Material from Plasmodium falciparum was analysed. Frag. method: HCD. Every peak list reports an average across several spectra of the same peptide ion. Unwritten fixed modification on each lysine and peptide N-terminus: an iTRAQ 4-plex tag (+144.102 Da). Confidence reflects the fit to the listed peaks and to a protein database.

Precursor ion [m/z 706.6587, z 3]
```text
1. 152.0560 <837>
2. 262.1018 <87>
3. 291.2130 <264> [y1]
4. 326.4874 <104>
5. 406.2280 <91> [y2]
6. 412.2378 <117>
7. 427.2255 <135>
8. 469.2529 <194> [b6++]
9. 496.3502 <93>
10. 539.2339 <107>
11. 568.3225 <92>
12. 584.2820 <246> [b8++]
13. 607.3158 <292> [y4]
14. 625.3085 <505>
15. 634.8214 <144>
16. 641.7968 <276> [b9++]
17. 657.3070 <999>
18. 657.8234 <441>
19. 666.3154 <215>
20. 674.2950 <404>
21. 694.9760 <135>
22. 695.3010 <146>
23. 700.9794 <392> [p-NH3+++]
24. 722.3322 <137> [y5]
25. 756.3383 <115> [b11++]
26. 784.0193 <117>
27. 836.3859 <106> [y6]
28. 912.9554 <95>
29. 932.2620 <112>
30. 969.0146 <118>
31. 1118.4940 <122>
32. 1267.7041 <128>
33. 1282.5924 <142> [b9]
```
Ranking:
  RFFLNDDDDNDSNDK - 99%
Modifications: only the fixed ones | Elemental formula: C83[13C]6H132N24[15N]2O34 | Backbone bonds with an ion: 7 of 14